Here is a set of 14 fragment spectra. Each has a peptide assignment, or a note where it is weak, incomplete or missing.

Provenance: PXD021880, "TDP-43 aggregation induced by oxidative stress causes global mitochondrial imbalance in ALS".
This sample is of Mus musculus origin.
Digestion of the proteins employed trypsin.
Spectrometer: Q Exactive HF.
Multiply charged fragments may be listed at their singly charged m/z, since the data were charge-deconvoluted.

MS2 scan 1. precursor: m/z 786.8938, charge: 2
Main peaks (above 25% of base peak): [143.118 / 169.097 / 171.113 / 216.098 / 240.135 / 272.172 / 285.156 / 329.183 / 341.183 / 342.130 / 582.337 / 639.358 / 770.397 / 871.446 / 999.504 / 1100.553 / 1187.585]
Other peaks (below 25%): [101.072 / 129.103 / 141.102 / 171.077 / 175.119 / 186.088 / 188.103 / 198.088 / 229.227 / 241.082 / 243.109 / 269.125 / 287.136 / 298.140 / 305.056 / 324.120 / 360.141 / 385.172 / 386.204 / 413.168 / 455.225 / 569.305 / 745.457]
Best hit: VANTSTQTMGPRPAAA
Estimated confidence: firm
Calculated monoisotopic mass: 1571.7726 Da; Precursor mass error: +0.3 ppm; Taxon: Mus musculus
Identified fragments: y7 639.358, y9 871.446, y12 1187.585, b2 171.113, internal-NT 216.098, internal-PA 169.097, y11 1100.553, a2 143.118, b3 285.156, internal-PAA 240.135, y4 329.183, y10 999.504, y8 770.397, y6 582.337, b4 386.204, internal-NT-18 198.088, b5-18 455.225, internal-NT-28 188.103, internal-AN 186.088, internal-ANT-18 269.125, internal-PA-28 141.102, internal-ANT 287.136, imm Q 101.072

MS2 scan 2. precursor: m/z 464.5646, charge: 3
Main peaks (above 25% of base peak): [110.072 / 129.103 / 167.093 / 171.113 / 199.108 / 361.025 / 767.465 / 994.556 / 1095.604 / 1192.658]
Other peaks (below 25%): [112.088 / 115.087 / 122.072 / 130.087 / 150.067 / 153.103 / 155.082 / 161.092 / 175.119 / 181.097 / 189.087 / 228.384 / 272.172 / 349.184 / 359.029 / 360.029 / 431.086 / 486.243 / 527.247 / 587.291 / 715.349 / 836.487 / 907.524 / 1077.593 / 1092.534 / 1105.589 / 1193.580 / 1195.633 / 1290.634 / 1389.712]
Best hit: TPTSAS(+79.97)PGGKRPR
Estimated confidence: good
Also possible: TPTS(+79.97)ASPGGKRPR [speculative]
Calculated monoisotopic mass: 1390.6718 Da; Precursor mass error: +0.1 ppm; Taxon: Mus musculus
Identified fragments (top candidate): a2 171.113, y7 767.465, y11-98 1095.604, b2 199.108, y10-98 994.556, y12-98 1192.658, y10 1092.534, y11 1193.580, y9-98 907.524, y12 1290.634, y1 175.119, y8-98 836.487, internal-TS-28 161.092, y2 272.172, b2-18 181.097, internal-PG 155.082, imm R-17 112.088, internal-TS 189.087, b6-98 527.247

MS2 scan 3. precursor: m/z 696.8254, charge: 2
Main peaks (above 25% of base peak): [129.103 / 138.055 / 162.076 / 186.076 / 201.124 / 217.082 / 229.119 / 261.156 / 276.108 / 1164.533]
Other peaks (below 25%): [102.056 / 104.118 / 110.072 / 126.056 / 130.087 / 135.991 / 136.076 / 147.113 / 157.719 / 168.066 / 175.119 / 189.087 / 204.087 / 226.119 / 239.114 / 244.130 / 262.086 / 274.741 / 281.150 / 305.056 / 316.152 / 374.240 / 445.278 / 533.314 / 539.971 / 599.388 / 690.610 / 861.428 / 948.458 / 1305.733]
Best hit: VESESC(+71.04)NQAINK
Estimated confidence: fair
Identified fragments: a2 201.124, b2 229.119, y2 261.156, y1-18 129.103, y10 1164.533, internal-ES 217.082, y8 948.458, imm E 102.056, y4 445.278, y1 147.113, y1-17 130.087, internal-ES-28 189.087, b3 316.152, y3 374.240, y2-17 244.130, y7 861.428, internal-SC(+71.04) 262.086

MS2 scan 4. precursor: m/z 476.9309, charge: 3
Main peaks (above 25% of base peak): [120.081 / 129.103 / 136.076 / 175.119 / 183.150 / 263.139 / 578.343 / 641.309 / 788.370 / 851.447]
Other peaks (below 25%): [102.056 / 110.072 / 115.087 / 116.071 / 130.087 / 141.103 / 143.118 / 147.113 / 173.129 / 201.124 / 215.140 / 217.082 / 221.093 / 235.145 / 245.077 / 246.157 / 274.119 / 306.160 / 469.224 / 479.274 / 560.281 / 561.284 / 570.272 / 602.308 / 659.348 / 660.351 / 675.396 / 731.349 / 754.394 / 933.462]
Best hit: KH(+57.02)GVVPLATYMR
Estimated confidence: fair
Identified fragments: imm Y 136.076, y5 641.309, b5 578.343, y1 175.119, y7 851.447, y4 570.272, y6 754.394, b4 479.274, imm H 110.072, y3 469.224, b6 675.396, y2 306.160

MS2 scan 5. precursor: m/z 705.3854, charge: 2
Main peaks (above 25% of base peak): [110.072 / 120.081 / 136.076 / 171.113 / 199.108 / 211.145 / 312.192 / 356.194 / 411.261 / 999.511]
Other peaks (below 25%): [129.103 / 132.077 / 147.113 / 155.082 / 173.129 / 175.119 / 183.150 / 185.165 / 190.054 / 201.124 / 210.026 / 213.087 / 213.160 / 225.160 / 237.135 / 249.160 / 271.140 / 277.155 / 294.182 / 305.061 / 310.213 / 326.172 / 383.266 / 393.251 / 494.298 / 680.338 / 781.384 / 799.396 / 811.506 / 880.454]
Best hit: TPLVTVSDLQHVT
Estimated confidence: good
Calculated monoisotopic mass: 1408.7562 Da; Precursor mass error: +0.0 ppm; Taxon: Mus musculus
Identified fragments: imm H 110.072, b3 312.192, b2 199.108, a2 171.113, b4 411.261, y9 999.511, internal-PL 211.145, y3 356.194, internal-PL-28 183.150, internal-HV 237.135, y8-18 880.454, a4 383.266, y7-18 781.384, internal-LV-28 185.165, y2-18 201.124, b3-18 294.182, internal-PLV 310.213, internal-LV 213.160, b5-18 494.298, y7 799.396, b4-18 393.251

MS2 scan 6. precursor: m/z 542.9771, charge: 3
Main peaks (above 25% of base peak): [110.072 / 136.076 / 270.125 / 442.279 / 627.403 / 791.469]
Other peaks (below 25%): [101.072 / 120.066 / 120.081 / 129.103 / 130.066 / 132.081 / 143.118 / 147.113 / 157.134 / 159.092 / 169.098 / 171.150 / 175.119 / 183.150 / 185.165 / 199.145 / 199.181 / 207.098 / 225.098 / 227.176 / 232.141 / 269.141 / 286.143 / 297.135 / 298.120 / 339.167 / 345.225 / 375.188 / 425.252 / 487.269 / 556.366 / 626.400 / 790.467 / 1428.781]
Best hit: unidentified

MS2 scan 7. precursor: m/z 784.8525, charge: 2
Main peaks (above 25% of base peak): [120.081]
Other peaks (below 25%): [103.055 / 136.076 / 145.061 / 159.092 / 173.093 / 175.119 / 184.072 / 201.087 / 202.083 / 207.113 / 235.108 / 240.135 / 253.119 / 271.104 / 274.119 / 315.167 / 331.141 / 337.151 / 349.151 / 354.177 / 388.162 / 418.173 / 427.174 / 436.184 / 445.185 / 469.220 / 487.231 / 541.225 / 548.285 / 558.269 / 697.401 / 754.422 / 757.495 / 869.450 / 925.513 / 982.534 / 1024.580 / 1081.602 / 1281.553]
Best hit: GAMAGGEPSQMEKM(+15.99)K via the M+1 peak
Estimated confidence: speculative
Also possible: GAMAGGEPSQM(+15.99)EKMK via the M+1 peak [speculative]
Identified fragments (top candidate): b6-18 427.174, b6 445.185, b4 331.141, b5 388.162

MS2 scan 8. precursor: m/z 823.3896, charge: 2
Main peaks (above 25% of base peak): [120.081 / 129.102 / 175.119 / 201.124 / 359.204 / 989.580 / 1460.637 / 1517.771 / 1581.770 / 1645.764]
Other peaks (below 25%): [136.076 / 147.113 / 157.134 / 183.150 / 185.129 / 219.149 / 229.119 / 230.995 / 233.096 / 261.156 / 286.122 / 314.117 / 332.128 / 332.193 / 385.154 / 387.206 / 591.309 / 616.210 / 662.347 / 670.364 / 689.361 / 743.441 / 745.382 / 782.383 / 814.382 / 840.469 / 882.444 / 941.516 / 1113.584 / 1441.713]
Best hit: M(+15.99)GPLGLDHM(+15.99)ASSIER
Estimated confidence: speculative
Also possible: MGPLGLDH(+15.99)M(+15.99)ASSIER [speculative]
Identified fragments (top candidate): y1 175.119, precursor 1645.764, y6 662.347, y5 591.309, y8-64 882.444, y13 1441.713, y7-64 745.382, precursor-18^2 814.382

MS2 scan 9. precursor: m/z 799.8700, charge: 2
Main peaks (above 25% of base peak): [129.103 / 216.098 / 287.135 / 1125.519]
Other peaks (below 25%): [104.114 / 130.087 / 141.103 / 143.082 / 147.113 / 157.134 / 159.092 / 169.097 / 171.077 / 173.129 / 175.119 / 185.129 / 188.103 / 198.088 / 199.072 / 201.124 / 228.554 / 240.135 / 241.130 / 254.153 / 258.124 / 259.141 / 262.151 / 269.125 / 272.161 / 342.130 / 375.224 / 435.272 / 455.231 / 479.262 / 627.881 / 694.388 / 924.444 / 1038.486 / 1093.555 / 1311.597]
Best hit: NTAWSNDDSKFGQK via the M+1 peak
Estimated confidence: firm
Calculated monoisotopic mass: 1596.7168 Da; Taxon: Mus musculus
Identified fragments: b2 216.098, y1-18 129.103, b3 287.135, y10 1125.519, imm W 159.092, y1 147.113, a2 188.103, y11 1311.597, b2-18 198.088, b3-18 269.125, y4 479.262, y6 694.388, b2-17 199.072, y1-17 130.087, a3 259.141, internal-AW 258.124, y8 924.444, y9 1038.486

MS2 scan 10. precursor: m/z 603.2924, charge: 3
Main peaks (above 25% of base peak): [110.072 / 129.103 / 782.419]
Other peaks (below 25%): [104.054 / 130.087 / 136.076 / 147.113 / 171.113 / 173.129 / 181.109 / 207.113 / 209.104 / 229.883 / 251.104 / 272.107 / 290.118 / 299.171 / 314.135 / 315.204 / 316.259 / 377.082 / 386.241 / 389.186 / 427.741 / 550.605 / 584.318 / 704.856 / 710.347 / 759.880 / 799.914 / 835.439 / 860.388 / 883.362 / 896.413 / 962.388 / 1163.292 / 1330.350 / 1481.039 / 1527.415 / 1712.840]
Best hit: ASMVQSQEAPKQDAPAK with a sodium ion in place of a proton (+21.982 Da); the site is not settled
Estimated confidence: tentative
Identified fragments: y1-18 129.103, imm M 104.054, y3 315.204, b3-18 272.107, y1 147.113, y14^2 759.880, y8^2 427.741, y4 386.241, b8 883.362, y15^3 550.605, y1-17 130.087, y13^2 710.347, b4 389.186, b3 290.118

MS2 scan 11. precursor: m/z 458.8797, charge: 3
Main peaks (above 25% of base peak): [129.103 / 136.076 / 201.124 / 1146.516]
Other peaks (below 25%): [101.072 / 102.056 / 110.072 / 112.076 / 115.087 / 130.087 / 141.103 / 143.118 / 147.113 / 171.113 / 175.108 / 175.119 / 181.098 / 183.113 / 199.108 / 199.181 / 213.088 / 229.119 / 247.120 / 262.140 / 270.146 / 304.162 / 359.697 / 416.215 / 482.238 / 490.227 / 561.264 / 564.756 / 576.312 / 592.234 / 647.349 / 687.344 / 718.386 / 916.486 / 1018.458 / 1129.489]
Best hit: unassigned

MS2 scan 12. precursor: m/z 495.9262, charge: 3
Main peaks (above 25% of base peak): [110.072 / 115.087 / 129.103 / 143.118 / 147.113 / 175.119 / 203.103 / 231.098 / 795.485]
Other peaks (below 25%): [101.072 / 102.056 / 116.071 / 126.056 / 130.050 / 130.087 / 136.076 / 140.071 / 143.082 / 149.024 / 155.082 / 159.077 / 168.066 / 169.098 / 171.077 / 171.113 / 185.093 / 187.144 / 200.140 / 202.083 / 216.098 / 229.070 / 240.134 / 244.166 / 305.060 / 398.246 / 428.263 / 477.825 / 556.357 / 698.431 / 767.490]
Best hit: TENSTSAPAAKPK(+27.99)R
Estimated confidence: speculative
Identified fragments: a2 203.103, b2 231.098, y1 175.119, y7 795.485, imm E 102.056, y7^2 398.246, y6 698.431, internal-APA 240.134, y4 556.357, y3 428.263

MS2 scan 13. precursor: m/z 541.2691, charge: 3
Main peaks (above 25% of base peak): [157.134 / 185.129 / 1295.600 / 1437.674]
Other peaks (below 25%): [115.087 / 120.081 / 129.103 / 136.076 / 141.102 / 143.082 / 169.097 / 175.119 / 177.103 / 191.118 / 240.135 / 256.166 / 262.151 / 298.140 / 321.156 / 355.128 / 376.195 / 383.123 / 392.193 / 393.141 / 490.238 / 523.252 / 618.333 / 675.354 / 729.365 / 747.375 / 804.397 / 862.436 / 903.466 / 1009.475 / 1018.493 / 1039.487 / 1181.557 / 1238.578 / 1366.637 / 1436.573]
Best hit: ALAAGGYDVE(+57.02)KNNSR
Estimated confidence: speculative
Also possible: ALAAGGYDVEK(+57.02)NNSR [speculative]; ALAAGGYD(+57.02)VEKNNSR [speculative]
Identified fragments (top candidate): a2 157.134, b2 185.129, y11 1295.600, y13 1437.674, y12 1366.637, y4 490.238, y8 1018.493, y6 804.397, b3 256.166, y7 903.466, imm Y 136.076, y5 618.333, y10 1238.578, internal-AA-28 115.087, internal-GGYD 393.141, internal-AA 143.082, y9 1181.557, y3 376.195, y1 175.119, y2 262.151

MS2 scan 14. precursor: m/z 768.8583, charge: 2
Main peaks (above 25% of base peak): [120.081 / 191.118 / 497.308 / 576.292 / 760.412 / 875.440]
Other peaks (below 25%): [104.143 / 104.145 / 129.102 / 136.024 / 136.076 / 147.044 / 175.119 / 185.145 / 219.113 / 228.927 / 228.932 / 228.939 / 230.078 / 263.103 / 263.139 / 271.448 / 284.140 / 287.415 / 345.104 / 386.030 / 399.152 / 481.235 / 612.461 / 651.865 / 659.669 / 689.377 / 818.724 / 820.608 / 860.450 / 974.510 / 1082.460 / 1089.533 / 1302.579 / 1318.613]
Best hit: AFDNDVDALC(+71.04)NLR
Estimated confidence: fair
Identified fragments: y7 875.440, imm F 120.081, a2 191.118, y4 576.292, y6 760.412, y8 974.510, y1 175.119, y9 1089.533, y5 689.377, internal-DN 230.078, b2 219.113, internal-FD 263.103, internal-DND 345.104, y11 1318.613